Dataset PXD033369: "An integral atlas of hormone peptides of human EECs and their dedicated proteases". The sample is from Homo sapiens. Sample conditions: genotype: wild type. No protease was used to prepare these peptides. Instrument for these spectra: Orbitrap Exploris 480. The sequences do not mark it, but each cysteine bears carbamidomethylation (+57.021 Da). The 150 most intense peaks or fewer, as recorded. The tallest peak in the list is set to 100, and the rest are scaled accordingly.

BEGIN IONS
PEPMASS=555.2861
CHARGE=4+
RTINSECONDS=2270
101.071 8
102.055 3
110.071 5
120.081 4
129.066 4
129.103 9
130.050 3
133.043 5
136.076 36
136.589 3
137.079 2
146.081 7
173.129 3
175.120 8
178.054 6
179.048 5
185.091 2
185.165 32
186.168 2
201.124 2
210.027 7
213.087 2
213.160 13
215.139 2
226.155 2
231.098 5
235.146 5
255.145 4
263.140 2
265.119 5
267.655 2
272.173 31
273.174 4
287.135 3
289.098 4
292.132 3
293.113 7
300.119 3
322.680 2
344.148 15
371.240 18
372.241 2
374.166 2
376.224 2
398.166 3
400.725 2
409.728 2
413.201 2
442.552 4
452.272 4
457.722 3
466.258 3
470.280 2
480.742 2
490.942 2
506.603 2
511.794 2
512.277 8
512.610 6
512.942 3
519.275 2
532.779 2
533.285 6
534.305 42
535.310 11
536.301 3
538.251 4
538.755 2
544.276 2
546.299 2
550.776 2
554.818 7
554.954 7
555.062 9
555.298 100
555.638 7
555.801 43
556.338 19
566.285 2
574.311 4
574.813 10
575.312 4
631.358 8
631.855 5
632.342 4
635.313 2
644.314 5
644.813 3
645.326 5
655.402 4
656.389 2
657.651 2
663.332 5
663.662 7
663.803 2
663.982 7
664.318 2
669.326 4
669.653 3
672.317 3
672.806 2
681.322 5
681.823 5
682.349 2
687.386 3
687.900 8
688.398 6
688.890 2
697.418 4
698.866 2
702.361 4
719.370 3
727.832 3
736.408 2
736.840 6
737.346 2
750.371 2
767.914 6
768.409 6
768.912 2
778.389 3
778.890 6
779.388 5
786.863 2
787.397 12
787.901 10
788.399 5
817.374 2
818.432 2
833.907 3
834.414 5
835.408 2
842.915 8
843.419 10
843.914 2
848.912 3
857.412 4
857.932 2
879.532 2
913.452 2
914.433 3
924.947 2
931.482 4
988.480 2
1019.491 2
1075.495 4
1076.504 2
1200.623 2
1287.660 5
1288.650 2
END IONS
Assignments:
101.071 Q immonium
102.055 E immonium
110.071 H immonium
136.076 Y immonium
136.589 y2^2
137.079 Y immonium isotope
173.129 int. LS-CO
175.120 y1
185.091 int. SP
185.165 a2
186.168 a2 isotope
201.124 int. LS
213.087 int. PD
213.160 b2
231.098 int. ET
235.146 int. VY-CO
255.145 y2-NH3
263.140 int. VY
265.119 int. YE-CO
267.655 y4^2
272.173 y2
273.174 y2 isotope
292.132 int. QY
293.113 int. YE
300.119 int. SPD
371.240 y3
372.241 y3 isotope
376.224 b3
398.166 int. PDGQ
413.201 int. LSPD
457.722 y8-NH3^2
466.258 y12^3
534.305 y4
535.310 y4 isotope
544.276 b9^2
550.776 p-H2O^4
566.285 y10^2
645.326 y5-NH3
669.326 y17^3
698.866 y12^2
702.361 y18^3
750.371 b13^2
778.890 b14^2
779.388 b14^2 isotope
817.374 y7-NH3
833.907 b15-H2O^2
834.414 y7
842.915 b15^2
843.419 b15^2 isotope
843.914 b15^2 2nd isotope
848.912 y15-NH3^2
913.452 y8-H2O
914.433 y8-NH3
931.482 y8
1200.623 b10
1287.660 b11
Best match: LVYETTDKHLSPDGQYVPR, probability 99%
Modifications: none | Elemental formula: C99H152N26O32 | Monoisotopic mass: 2217.1066 Da | Precursor error: +3.9 ppm | Bonds covered: 14 of 18 | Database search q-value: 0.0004 | Protein match: Anterior gradient protein 2 homolog (AGR2, O95994) | Species: Homo sapiens | Residues the ladder does not order: E4-D7, K8-H9